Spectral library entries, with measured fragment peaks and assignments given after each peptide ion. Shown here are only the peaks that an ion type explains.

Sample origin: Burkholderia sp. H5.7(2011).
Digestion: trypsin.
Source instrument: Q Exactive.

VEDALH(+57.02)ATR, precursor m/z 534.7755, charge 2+
[201.124] 100 <a2>
[840.428] 91 <y7>
[485.241] 69 <y8^2>
[541.284] 67 <y4>
[86.097] 53 <immonium L/I>
[420.724] 50 <y7^2>
[725.409] 46 <y6>
[347.202] 45 <y3>
[969.462] 41 <y8>
[363.204] 41 <y6^2>
[229.118] 38 <b2>
[175.118] 36 <y1>
[476.232] 33 <y8-H2O^2>
[344.144] 33 <b3>
[654.366] 32 <y5>
[271.146] 27 <y4^2>
[276.167] 13 <y2>
[102.055] 13 <immonium E>
[415.180] 11 <b4>
[84.045] 10 <immonium E-H2O>
[316.115] 9 <EDA internal>
[327.687] 9 <y5^2>
[524.262] 8 <y4-NH3>
Estimated confidence: 90%

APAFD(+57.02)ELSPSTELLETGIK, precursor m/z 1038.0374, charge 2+
[1187.654] 100 <y11>
[1274.690] 75 <y12>
[1387.764] 28 <y13>
[240.135] 26 <b3>
[1688.872] 24 <y15>
[688.297] 22 <b6>
[169.097] 21 <b2>
[359.210] 19 <a4>
[418.266] 18 <y4>
[801.376] 17 <b7>
[1516.809] 17 <y14>
[547.308] 15 <y5>
[888.415] 14 <b8>
[1002.504] 12 <y18^2>
[730.339] 11 <PAFD(+57.02)EL internal>
[1835.910] 10 <y16>
[488.212] 10 <PAFD(+57.02) internal>
[415.183] 10 <D(+57.02)EL internal>
[660.394] 10 <y6>
[559.252] 10 <b5>
[870.403] 10 <b8-H2O>
[320.125] 10 <FD(+57.02) internal>
[449.167] 10 <FD(+57.02)E internal>
[316.166] 10 <PAF internal>
[387.202] 9 <b4>
[302.100] 8 <D(+57.02)E internal>
[147.113] 5 <y1>
[317.220] 5 <y3>
[1029.013] 4 <precursor-H2O^2>
[1090.605] 4 <y10>
[531.255] 4 <a5>
[1169.637] 4 <y11-H2O>
[528.270] 3 <PSTEL internal>
[1003.554] 3 <y9>
Estimated confidence: 90%

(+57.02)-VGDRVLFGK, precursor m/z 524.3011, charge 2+
[129.102] 100 <a1>
[86.097] 57 <immonium L/I>
[84.081] 46 <immonium K-NH3>
[147.113] 31 <y1>
[204.134] 29 <y2>
[891.504] 24 <y8>
[130.086] 20 <y1-NH3>
[120.081] 17 <immonium F>
[697.395] 14 <b6>
[844.467] 14 <b7>
[351.202] 13 <y3>
[186.124] 11 <a2>
[901.485] 10 <b8>
[584.315] 8 <b5>
[816.471] 8 <y7-H2O>
[874.486] 5 <y8-NH3>
[834.480] 4 <y7>
[873.490] 4 <y8-H2O>
[485.249] 4 <b4>
[101.108] 4 <immonium K>
[88.040] 4 <immonium D>
[719.463] 3 <y6>
Estimated confidence: 85%

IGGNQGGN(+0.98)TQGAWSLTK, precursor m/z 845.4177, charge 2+
[1220.594] 100 <y12>
[448.277] 73 <y4>
[762.421] 71 <y7>
[248.161] 56 <y2>
[634.356] 45 <y5>
[1163.570] 37 <y11>
[836.905] 35 <precursor-NH3^2>
[147.113] 35 <y1>
[129.103] 33 <y1-H2O>
[890.466] 32 <y8>
[361.247] 29 <y3>
[991.517] 28 <y9>
[342.178] 19 <b4>
[470.236] 18 <b5>
[1331.622] 15 <y13-NH3>
[171.113] 15 <b2>
[453.209] 15 <b5-NH3>
[705.395] 13 <y6>
[228.135] 11 <b3>
[1106.553] 11 <y10>
Estimated confidence: 98%